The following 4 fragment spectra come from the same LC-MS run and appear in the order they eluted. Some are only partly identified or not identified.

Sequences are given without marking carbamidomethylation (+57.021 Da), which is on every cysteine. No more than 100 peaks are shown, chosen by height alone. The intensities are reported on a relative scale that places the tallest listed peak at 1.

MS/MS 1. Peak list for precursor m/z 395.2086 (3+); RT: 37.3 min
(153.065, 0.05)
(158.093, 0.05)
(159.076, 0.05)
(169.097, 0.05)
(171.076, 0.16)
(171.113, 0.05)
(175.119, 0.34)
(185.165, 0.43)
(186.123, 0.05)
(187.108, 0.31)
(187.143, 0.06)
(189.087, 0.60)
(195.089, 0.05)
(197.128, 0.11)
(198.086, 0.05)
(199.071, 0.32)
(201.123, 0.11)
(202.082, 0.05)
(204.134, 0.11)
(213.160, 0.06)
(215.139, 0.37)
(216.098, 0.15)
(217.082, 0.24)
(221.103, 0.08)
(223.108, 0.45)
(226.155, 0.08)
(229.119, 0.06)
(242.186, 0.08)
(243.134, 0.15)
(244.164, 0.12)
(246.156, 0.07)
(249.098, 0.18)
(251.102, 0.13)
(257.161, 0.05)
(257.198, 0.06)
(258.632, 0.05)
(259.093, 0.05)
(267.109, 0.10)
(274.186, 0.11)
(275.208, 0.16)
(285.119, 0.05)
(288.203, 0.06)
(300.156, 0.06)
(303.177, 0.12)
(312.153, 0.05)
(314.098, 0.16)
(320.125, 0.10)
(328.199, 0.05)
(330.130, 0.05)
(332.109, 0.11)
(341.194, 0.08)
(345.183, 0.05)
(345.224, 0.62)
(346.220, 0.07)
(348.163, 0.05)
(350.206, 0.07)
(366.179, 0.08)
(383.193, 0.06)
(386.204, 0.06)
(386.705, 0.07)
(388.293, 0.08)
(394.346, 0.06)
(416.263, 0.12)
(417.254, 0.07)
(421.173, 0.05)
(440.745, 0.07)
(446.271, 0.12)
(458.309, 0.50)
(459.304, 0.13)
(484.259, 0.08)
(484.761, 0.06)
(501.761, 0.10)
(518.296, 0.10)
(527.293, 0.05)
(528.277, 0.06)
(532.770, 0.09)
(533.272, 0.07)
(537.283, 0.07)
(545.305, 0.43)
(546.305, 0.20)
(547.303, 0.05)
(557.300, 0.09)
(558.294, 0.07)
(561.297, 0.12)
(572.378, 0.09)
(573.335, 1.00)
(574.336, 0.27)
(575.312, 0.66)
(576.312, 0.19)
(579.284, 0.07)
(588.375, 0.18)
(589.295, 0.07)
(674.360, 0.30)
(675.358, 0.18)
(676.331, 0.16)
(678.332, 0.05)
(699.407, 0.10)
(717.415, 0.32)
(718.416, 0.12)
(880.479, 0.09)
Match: TNSYEEALKK picked at isotope +1
Reliability: favoured
Assignments: 198.086 (b2-H2O), 199.071 (b2-NH3), 216.098 (b2), 257.198 (y2-H2O), 275.208 (y2), 285.119 (b3-H2O), 350.206 (y6-H2O^2), 388.293 (y3), 440.745 (y7^2), 484.259 (y8^2), 484.761 (y8^2 13C), 532.770 (y9-NH3^2), 533.272 (y9-NH3^2 13C), 588.375 (y5), 699.407 (y6-H2O), 717.415 (y6), 718.416 (y6 13C), 880.479 (y7)

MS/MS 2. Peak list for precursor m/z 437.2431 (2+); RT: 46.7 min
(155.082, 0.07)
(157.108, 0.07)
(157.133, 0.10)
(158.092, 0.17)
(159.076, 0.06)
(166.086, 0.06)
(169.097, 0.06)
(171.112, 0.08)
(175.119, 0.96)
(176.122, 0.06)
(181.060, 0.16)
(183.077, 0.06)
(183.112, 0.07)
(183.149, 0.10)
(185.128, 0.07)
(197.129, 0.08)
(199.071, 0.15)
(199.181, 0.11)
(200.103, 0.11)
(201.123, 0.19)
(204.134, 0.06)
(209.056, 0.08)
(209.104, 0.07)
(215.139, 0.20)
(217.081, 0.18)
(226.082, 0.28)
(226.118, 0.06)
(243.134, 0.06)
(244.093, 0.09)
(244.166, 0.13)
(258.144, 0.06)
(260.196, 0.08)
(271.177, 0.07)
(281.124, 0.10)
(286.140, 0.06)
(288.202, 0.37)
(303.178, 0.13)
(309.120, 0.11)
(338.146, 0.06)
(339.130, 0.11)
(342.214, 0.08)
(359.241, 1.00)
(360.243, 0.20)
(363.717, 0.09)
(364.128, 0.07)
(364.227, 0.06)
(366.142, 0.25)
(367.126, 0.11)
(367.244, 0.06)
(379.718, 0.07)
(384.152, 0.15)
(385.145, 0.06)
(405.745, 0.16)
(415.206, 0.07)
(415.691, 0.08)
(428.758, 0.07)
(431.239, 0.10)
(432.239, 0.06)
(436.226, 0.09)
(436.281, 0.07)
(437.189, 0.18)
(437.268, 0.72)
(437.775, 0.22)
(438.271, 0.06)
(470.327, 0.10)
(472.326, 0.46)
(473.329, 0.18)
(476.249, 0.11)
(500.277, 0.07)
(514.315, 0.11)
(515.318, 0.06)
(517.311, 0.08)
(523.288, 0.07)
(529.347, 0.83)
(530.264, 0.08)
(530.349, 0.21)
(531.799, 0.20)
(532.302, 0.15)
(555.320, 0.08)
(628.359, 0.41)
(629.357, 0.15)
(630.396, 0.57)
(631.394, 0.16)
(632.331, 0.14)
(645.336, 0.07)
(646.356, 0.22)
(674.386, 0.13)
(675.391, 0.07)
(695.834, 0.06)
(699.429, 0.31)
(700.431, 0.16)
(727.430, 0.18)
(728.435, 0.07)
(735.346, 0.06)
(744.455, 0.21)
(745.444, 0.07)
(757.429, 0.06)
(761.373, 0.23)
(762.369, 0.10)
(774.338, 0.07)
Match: ENTGLALR
Reliability: secure
Modified residues: none | Monoisotopic mass: 872.4716 Da | Precursor mass error: +0.1 ppm | Source protein: Alkyl hydroperoxide reductase C (ahpC1, O66779) | Taxon: Aquifex aeolicus
Assignments: 157.108 (y1-H2O), 158.092 (y1-NH3), 175.119 (y1), 176.122 (y1 13C), 226.082 (b2-H2O), 244.093 (b2), 271.177 (y2-NH3), 288.202 (y2), 342.214 (y3-NH3), 359.241 (y3), 360.243 (y3 13C), 363.717 (y7-H2O^2), 384.152 (b4-H2O), 472.326 (y4), 473.329 (y4 13C), 529.347 (y5), 530.349 (y5 13C), 630.396 (y6), 631.394 (y6 13C)

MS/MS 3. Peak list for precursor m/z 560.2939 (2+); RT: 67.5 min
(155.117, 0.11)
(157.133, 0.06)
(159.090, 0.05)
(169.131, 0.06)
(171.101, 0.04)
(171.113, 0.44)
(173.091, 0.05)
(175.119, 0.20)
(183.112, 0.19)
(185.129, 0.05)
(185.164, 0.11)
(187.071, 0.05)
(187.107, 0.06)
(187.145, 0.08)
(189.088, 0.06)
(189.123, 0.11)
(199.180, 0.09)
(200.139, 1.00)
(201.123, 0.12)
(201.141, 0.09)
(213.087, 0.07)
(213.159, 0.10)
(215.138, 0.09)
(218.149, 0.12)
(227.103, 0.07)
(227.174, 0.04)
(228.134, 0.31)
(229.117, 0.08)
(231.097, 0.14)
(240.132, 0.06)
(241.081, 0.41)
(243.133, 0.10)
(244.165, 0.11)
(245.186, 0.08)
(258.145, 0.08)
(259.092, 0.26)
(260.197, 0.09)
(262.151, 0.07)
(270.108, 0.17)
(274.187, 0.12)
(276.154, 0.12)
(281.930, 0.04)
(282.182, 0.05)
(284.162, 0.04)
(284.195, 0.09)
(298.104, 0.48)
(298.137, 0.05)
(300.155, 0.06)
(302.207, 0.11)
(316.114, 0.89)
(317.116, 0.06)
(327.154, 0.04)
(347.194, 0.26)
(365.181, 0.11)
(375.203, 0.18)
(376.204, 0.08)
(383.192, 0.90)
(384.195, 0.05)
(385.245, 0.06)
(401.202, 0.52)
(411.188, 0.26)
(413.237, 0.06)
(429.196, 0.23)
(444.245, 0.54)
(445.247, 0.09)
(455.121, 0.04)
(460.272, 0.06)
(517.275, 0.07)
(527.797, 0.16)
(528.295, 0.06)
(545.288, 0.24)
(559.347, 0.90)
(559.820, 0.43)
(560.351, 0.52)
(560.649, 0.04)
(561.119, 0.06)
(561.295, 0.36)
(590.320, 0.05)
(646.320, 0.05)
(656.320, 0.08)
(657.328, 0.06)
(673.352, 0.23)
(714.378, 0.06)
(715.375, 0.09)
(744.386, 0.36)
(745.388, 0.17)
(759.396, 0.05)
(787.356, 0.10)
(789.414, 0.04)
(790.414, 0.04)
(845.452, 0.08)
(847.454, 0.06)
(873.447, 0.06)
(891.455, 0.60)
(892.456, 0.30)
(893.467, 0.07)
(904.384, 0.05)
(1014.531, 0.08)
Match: NLFAQTPEAK picked at isotope +1
Reliability: probable
Modified residues: none | Monoisotopic mass: 1117.5768 Da | Source protein: UvrABC system protein A (uvrA, O66911) | Taxon: Aquifex aeolicus
Assignments: 200.139 (a2), 201.123 (y2-NH3), 201.141 (a2 13C), 218.149 (y2), 228.134 (b2), 298.137 (int. PEA), 347.194 (y3), 375.203 (b3), 376.204 (b3 13C), 444.245 (y4), 445.247 (y4 13C), 545.288 (y5), 656.320 (y6-NH3), 657.328 (y6-NH3 13C), 673.352 (y6), 744.386 (y7), 745.388 (y7 13C), 873.447 (y8-H2O), 891.455 (y8), 892.456 (y8 13C), 893.467 (y8 13C2)

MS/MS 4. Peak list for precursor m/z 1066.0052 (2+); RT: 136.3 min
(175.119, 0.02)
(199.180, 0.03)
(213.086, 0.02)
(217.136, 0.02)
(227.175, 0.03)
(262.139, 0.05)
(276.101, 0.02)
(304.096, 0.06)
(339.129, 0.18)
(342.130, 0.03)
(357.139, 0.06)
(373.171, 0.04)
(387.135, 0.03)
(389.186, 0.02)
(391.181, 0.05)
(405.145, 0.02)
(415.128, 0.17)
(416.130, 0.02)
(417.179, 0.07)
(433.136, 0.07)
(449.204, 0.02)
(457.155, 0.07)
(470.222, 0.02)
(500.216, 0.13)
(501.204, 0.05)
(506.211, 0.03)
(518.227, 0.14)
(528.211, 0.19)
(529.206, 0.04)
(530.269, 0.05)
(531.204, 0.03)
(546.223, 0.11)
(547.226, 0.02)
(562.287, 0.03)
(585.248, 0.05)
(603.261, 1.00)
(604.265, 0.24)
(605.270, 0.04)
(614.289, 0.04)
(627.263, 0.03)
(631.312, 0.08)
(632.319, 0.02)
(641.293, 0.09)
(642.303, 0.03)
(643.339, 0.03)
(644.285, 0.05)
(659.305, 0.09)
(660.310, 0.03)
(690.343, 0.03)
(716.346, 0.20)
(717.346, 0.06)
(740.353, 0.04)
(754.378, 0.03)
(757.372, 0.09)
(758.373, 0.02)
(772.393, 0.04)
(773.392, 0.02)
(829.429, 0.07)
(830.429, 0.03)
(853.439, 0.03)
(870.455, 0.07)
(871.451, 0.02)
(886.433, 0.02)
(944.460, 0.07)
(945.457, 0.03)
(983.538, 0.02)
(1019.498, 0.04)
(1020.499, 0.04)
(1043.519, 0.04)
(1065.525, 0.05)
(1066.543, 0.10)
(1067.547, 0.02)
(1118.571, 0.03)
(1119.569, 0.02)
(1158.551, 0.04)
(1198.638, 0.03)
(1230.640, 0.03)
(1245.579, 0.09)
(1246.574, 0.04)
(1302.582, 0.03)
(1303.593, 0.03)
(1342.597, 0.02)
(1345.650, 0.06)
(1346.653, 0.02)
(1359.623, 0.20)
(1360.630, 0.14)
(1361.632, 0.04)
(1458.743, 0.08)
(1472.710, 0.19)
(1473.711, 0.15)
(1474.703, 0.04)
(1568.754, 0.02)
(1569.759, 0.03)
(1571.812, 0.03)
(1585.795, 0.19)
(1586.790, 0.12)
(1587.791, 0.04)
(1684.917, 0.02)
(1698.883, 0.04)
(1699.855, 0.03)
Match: EN(+0.98)GMIIINSDVDIIPDEDK
Reliability: probable
Modified residues: deamidation on N2 | Monoisotopic mass: 2130.0038 Da | Precursor mass error: -3.7 ppm | Source protein: Ferredoxin oxidoreductase gamma subunit (forG2, O67231) | Taxon: Aquifex aeolicus
Assignments: 199.180 (int. II-CO), 213.086 (int. PD), 227.175 (int. II), 262.139 (y2), 304.096 (int. N(+0.98)GM), 342.130 (int. PDE), 373.171 (y3-H2O), 391.181 (y3), 405.145 (a4), 415.128 (b4-H2O), 416.130 (b4-H2O 13C), 417.179 (int. N(+0.98)GMI), 433.136 (b4), 457.155 (int. PDED), 506.211 (y4), 518.227 (a5), 528.211 (b5-H2O), 546.223 (b5), 547.226 (b5 13C), 585.248 (y5-H2O), 603.261 (y5), 604.265 (y5 13C), 605.270 (y5 13C2), 614.289 (y11-H2O^2), 631.312 (a6), 632.319 (a6 13C), 641.293 (b6-H2O), 659.305 (b6), 660.310 (b6 13C), 716.346 (y6), 717.346 (y6 13C), 754.378 (b7-H2O), 772.393 (b7), 773.392 (b7 13C), 829.429 (y7), 830.429 (y7 13C), 886.433 (b8), 944.460 (y8), 945.457 (y8 13C), 1043.519 (y9), 1158.551 (y10), 1245.579 (y11), 1246.574 (y11 13C), 1302.582 (b12), 1303.593 (b12 13C), 1342.597 (y12-NH3), 1359.623 (y12), 1360.630 (y12 13C), 1361.632 (y12 13C2), 1472.710 (y13), 1473.711 (y13 13C), 1474.703 (y13 13C2), 1568.754 (y14-NH3), 1569.759 (y14-NH3 13C), 1585.795 (y14), 1586.790 (y14 13C), 1587.791 (y14 13C2), 1698.883 (y15)

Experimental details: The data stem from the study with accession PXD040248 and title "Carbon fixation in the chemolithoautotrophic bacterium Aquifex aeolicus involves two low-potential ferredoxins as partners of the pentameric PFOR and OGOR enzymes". Sample: Aquifex aeolicus. Experimental condition: strain: VF5; material: cells; medium: SME mineral medium with thiosulfate under H2/CO2; time: late exponential phase; extract: total protein extract (5% SDS), S-Trap digestion. Enzyme: trypsin. Instrument and fragmentation method: Q Exactive, HCD.